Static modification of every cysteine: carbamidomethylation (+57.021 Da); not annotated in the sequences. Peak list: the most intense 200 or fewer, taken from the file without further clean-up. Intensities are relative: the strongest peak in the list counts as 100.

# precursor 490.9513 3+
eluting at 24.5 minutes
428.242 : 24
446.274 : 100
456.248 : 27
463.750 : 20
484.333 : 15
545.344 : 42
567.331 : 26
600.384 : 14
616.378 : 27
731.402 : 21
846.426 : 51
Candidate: RKQVLDDAVSALR [strong, 90%]
Mods: none
Precursor neutral mass: 1469.832 Da
Marked peaks:
y4 446.274
y8 846.426
y5 545.344
y6 616.378
int(QVLD) 456.248
b7²⁺ 428.242
y7 731.402
b8²⁺ 463.750

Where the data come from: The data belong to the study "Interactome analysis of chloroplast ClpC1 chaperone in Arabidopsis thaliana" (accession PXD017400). In terms of species, the sample is from Arabidopsis thaliana. Conditions of this sample: material: rosette leaf, StrepTactin affinity eluate. Proteins were cut into peptides with trypsin. The experiment used Q Exactive as its mass spectrometer.